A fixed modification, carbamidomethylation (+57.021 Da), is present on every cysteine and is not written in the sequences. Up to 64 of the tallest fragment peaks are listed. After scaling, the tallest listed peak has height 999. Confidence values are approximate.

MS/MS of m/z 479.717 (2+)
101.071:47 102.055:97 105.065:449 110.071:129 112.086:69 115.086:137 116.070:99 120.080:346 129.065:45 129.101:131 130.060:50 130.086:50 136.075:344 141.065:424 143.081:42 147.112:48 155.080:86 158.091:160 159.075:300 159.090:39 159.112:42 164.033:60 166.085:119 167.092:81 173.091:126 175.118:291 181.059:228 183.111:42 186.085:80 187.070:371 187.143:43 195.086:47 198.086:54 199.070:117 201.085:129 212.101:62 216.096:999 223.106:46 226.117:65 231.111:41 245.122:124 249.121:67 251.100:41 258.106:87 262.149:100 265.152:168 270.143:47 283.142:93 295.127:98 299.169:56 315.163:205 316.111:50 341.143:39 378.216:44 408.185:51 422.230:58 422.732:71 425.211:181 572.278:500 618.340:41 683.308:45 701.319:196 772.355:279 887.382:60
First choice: ADAEFYSR (prob. 0.99)
Modifications: none; Formula: C42H59N11O15; Monoisotopic mass: 957.4192 Da; Matched intensity: 41%; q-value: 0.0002; Source protein: BMA-ERL-1 (Bma-erl-1, A0A0J9Y9B3); Organism: Brugia malayi; Stretches of unproven order: none
Ions assigned: 102.06 [imm E], 112.09 [imm R-NH3], 120.08 [imm F], 136.08 [imm Y], 158.09 [y1-NH3], 159.08 [a2], 175.12 [y1], 187.07 [b2], 245.12 [y2-NH3], 258.11 [b3], 262.15 [y2], 316.11 [internal-DAE], 408.19 [y3-NH3], 425.21 [y3], 572.28 [y4], 683.31 [y5-H2O], 701.32 [y5], 772.36 [y6], 887.38 [y7]

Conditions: This one is from Brugia malayi. The digest was prepared with trypsin. Setup: Q Exactive, HCD.